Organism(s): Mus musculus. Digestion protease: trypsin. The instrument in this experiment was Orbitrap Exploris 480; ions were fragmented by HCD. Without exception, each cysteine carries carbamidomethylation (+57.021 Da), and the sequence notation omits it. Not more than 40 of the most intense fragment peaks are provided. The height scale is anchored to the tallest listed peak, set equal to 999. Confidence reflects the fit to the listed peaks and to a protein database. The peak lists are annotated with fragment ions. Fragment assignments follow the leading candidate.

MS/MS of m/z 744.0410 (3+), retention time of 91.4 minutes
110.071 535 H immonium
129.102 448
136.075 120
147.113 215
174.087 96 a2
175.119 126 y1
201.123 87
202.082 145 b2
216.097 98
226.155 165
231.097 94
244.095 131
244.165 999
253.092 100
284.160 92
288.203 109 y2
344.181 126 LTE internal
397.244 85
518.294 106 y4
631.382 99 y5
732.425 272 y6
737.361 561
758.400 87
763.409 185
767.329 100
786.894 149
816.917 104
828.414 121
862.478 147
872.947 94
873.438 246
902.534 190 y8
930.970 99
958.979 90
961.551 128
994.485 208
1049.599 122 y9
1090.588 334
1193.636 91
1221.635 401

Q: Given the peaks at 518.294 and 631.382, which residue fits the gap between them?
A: Subtraction gives 113.088, which matches the residue mass of leucine or isoleucine (L/I) (113.084).

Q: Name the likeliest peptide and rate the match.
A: NSLKEANHDGDFGITLTELR
Confidence: confident, 99%
Other contenders: -

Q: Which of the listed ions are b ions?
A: b2.

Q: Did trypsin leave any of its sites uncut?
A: Yes, 1: after K4.

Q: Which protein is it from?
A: Plasma membrane calcium-transporting ATPase 1 (Atp2b1, G5E829), residues 16 to 35.

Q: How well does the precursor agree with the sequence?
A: Calc. m/z 744.0415, error -0.6 ppm.